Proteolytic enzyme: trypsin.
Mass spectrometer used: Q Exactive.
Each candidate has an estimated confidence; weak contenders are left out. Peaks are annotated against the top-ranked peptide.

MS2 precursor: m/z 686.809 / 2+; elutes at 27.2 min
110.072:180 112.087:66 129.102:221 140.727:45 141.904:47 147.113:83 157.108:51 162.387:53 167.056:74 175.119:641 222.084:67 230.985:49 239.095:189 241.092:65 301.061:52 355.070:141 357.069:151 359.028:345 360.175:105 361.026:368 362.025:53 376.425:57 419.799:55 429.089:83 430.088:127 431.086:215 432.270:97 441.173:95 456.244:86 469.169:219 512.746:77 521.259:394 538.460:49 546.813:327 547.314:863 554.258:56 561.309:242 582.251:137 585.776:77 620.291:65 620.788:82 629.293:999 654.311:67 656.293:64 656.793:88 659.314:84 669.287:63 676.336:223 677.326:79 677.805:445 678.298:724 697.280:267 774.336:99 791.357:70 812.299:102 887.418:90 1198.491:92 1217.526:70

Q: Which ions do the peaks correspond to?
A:
  175.119 y1
  432.270 y3
  561.309 y4
  676.336 y5
  791.357 y6
  521.259 y8 2+
  585.776 y9 2+
  629.293 y10 2+
  469.169 b4
  582.251 b5
  697.280 b6
  812.299 b7
  1198.491 b10
  157.108 y1-H2O
  659.314 y5-NH3
  774.336 y6-NH3
  887.418 y7-NH3
  512.746 y8-NH3 2+
  620.291 y10-H2O 2+
  620.788 y10-NH3 2+
  441.173 a4
  554.258 a5
  669.287 a6
  677.805 precursor-H2O 2+
  678.298 precursor-NH3 2+
  110.072 imm(H)
  112.087 imm(R-NH3)

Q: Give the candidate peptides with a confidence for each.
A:
1. DSEHIDDETRR	almost certain

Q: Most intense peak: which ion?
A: Peak m/z 629.293 -> y10 2+: the last 10 residues (SEHIDDETRR), charge 2+.